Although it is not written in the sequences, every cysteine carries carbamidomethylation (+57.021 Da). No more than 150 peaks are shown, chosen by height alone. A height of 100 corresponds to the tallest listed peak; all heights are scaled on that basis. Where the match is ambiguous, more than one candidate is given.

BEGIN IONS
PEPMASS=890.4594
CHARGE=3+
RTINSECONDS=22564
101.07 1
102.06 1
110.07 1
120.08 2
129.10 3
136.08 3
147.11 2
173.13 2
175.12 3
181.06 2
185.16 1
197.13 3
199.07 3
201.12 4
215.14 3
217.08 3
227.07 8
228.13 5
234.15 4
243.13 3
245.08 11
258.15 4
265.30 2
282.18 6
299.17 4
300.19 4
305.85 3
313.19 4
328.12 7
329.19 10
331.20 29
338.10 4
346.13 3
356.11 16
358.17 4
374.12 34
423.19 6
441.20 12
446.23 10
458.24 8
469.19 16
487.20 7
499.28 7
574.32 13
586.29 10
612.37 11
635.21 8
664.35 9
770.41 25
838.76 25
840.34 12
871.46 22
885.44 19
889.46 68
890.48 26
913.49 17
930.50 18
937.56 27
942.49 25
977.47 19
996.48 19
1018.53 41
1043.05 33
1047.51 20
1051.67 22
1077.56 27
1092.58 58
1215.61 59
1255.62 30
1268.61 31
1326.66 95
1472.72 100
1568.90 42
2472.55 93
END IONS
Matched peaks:
147.11,y1 +K
234.15,y2 +S
331.20,y3 +P
446.23,y4 +D
574.32,y5 +K
930.50,y8 +QVE
1472.72,y13
942.49,y17++
245.08,b2 +ED
374.12,b3 +E
487.20,b4 +I
129.10,y1-H2O
313.19,y3-H2O
227.07,b2-H2O
356.11,b3-H2O
469.19,b4-H2O
996.48,b9-NH3
102.06,a1
217.08,a2
346.13,a3
173.13,SL-CO internal
201.12,SL internal
215.14,EI-CO internal
228.13,VQ internal
243.13,EI internal
258.15,EK internal
282.18,IVS-H2O internal
299.17,VQA internal
300.19,IVS internal
101.07,immonium Q
Sequence: EDEIVSLVQALEQGLDQVEKDPSK (0.99)
Modifications: none
Monoisotopic mass: 2668.3443 Da
Explained intensity: 28%
Backbone bonds with an ion: 11 of 23
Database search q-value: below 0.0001
Observed mass: 2668.356 Da
Residues whose order the peaks leave open: E1-D2, V5-L7, V8-L11, E12-D16, Q17-E19

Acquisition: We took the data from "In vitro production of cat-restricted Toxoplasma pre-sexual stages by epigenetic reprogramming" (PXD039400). Species in the dataset: Homo sapiens and Toxoplasma gondii RH. Conditions of this sample: strain: RH AP2XII-1 mAID / AP2XI-2 mAID; material: infected human foreskin fibroblast cells; genotype: AP2XII-1 and AP2XI-2 conditional double knockdown (auxin-inducible degron); treatment: indole-3-acetic acid (AP2 depletion); time: 48 h; medium: DMEM with 10% fetal bovine serum. The protease used was trypsin. These spectra were measured on Q Exactive HF.